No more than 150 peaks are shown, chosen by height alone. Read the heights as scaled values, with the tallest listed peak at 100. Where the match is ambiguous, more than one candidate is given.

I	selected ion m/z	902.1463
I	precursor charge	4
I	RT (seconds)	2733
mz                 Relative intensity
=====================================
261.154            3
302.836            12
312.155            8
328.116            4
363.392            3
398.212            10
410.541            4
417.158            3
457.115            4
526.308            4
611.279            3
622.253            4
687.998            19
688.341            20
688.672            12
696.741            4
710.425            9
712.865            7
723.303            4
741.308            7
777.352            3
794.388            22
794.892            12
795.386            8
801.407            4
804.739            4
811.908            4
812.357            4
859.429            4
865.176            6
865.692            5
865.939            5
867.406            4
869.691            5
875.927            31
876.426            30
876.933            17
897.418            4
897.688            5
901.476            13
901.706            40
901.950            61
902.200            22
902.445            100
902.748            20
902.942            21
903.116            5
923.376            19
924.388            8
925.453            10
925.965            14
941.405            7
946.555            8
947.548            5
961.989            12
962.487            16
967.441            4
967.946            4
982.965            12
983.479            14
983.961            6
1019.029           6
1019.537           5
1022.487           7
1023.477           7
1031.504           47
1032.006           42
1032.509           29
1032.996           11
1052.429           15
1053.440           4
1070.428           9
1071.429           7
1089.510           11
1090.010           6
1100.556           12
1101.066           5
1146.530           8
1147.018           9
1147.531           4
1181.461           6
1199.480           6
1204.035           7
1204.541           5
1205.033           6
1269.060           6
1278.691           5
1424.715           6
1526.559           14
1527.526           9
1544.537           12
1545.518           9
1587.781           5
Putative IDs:
1. ESASQHTAEEEDDDPDVYYFESDHVALKHNK | 0.99
Formula: C154H221N41O60
Calculated monoisotopic mass: 3604.5502 Da
Mass error: +1.6 ppm
Bonds covered: 17 of 30
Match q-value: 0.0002
Residues the ladder does not order: E1-T7, F20-D23, H24-V25, A26-L27, N30-K31
Annotated peaks: 261.154 y2, 398.212 y3, 526.308 y4, 710.425 y6, 946.555 y8, 1424.715 y12, 712.865 y12^2, 1587.781 y13, 794.388 y13^2, 875.927 y14^2, 925.453 y15^2, 982.965 y16^2, 1031.504 y17^2, 687.998 y17^3, 1146.530 y19^2, 1204.035 y20^2, 741.308 b7, 812.357 b8, 941.405 b9, 1070.428 b10, 1199.480 b11, 1544.537 b14, 867.406 y14-17^2, 1022.487 y17-18^2, 622.253 b6-18, 723.303 b7-18, 923.376 b9-18, 1052.429 b10-18, 1181.461 b11-18, 1526.559 b14-18, 1527.526 b14-17, 312.155 internal PDV, 794.892 y13^2 isotope, 876.426 y14^2 isotope, 876.933 y14^2 2nd isotope, 1032.006 y17^2 isotope, 1032.509 y17^2 2nd isotope, 1053.440 b10-18 isotope, 1071.429 b10 isotope, 1204.541 y20^2 isotope, 1205.033 y20^2 2nd isotope

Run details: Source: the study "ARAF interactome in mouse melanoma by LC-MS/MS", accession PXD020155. Species of origin: Mus musculus. Peptides were produced with trypsin as the protease. MS instrument: Q Exactive HF-X | fragmentation: HCD.